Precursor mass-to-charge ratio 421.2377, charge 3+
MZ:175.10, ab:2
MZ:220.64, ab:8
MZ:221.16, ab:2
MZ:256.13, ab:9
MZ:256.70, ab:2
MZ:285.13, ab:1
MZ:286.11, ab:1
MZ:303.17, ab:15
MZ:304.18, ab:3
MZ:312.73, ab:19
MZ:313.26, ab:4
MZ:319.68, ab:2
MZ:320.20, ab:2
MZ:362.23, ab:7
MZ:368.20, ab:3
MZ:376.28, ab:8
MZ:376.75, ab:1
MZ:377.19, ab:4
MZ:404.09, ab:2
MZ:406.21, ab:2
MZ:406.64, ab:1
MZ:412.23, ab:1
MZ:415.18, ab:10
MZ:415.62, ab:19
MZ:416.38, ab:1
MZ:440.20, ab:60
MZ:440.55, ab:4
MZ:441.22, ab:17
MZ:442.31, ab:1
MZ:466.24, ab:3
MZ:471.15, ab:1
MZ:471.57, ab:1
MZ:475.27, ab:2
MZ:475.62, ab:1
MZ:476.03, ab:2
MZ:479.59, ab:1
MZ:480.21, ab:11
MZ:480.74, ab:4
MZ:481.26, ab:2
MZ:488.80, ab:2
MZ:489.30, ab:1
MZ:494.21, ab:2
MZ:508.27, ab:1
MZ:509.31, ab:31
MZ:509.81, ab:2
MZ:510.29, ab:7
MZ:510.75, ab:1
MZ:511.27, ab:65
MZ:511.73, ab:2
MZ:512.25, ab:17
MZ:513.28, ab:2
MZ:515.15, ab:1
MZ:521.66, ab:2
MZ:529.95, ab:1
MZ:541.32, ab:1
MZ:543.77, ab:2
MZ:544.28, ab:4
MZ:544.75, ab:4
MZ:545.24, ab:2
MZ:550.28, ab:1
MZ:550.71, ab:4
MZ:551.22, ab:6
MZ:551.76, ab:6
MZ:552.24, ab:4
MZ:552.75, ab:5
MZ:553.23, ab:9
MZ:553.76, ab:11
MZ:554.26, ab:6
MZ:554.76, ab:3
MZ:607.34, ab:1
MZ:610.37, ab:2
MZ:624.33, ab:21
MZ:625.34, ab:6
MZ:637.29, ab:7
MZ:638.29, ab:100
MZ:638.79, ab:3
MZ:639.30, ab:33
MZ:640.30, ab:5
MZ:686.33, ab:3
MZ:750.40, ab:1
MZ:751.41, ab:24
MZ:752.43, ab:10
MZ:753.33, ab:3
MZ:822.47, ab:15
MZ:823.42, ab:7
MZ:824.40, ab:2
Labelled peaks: 175.10 y1; 220.64 y3 2+; 256.13 y4 2+; 303.17 y2; 312.73 y5 2+; 362.23 b1; 376.28 b4 2+; 415.62 precursor-H2O 3+; 440.20 y3; 480.21 b6 2+; 494.21 y4-NH3; 509.31 b2; 511.27 y4; 544.28 b7 2+; 610.37 a3; 624.33 y5; 625.34 y5 isotope; 638.29 b3; 751.41 b4; 752.43 b4 isotope; 822.47 b5; 823.42 b5 isotope
Assignment: [TMTpro]-GFELAHQR
Confidence: 0.99
Molecular formula: C50[13C]7H89N15[15N]2O15
Monoisotopic mass: 1260.6900 Da
Share of listed intensity explained: 65%
Backbone bonds with an ion: 7 of 7
Source protein: Glutathione hydrolase (LOC700936, A0A5F7ZVA7)
Protein positions: 135-142
Organism: Macaca mulatta
Measured neutral mass: 1260.691 Da
Residues the ladder does not order: none

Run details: Organism(s): Macaca mulatta. Sample conditions: run type: fraction series; material: seminal fluid; mixed conditions: pre-THC, moderate THC, heavy THC and post-discontinuation samples plus pooled reference. enzyme=trypsin. Instrument = Orbitrap Fusion. The fragment scans are low resolution (about ±0.5 m/z).